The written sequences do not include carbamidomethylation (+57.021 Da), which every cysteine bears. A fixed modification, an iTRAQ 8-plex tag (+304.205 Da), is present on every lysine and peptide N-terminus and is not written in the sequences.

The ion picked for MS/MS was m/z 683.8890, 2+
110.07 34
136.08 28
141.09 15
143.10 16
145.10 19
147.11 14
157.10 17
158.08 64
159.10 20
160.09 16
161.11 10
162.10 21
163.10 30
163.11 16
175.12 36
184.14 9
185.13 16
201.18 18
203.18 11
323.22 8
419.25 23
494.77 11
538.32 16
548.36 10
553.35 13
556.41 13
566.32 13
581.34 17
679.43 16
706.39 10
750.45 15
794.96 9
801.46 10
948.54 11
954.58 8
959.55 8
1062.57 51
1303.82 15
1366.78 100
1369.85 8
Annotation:
y1 175.12
y8 801.46
b1 419.25
b2 566.32
b4 750.45
a2 538.32
precursor 1366.78
Call: NFIAVSAANR 90%
Chemical formula: C53[13C]7H99N18[15N]O17
Theoretical neutral mass: 1365.7672 Da
Error: -2.7 ppm
Bonds covered: 4 of 9
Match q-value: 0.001
From protein: Myosin light chain kinase 2, skeletal/cardiac muscle (Mylk2, Q8VCR8)
Location: 589-598
Taxon: Mus musculus
Order not shown by the fragments: I3-A4, V5-N9

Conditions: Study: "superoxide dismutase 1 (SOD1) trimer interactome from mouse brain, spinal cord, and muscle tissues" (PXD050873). The origin of the sample is Mus musculus. Sample details: genotype: wild type; material: skeletal muscle; extract: bead-bound proteins from SOD1 pull-down. Digestion of the proteins employed trypsin. These spectra were measured on 5800 TOF/TOF.